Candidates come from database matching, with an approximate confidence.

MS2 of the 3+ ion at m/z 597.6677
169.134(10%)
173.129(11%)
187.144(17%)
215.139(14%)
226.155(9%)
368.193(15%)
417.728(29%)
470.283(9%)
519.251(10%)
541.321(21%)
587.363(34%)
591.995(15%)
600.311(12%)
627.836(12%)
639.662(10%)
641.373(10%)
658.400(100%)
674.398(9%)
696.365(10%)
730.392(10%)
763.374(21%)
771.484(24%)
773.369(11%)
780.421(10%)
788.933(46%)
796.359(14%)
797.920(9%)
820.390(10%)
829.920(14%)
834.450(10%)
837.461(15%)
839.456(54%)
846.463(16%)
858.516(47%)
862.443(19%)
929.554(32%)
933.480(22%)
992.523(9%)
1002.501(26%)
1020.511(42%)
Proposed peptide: LTNDRYVASLAARNKV (99%)
Modifications: none
Formula: C77H131N25O24
Error: +0.8 ppm
Bonds covered: 11 of 15
Taxon: Mus musculus
Measured neutral mass: 1789.981 Da
Residues whose order the peaks leave open: N3-D4, A12-K15
Matched peaks:
187.14  a2+
215.14  b2+
470.28  ARNK internal
587.36  y5+
592.00  precursor-NH3+++
600.31  b5+
641.37  y6-NH3+
658.40  y6+
674.40  y12++
763.37  b6+
771.48  y7+
780.42  y14-NH3++
788.93  y14++
834.45  a7+
837.46  b15++
839.46  y15++
858.52  y8+
862.44  b7+
929.55  y9+
933.48  b8+
992.52  a9+
1002.50  b9-H2O+
1020.51  b9+

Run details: No protease was used to prepare these peptides. For these measurements the instrument was Q Exactive.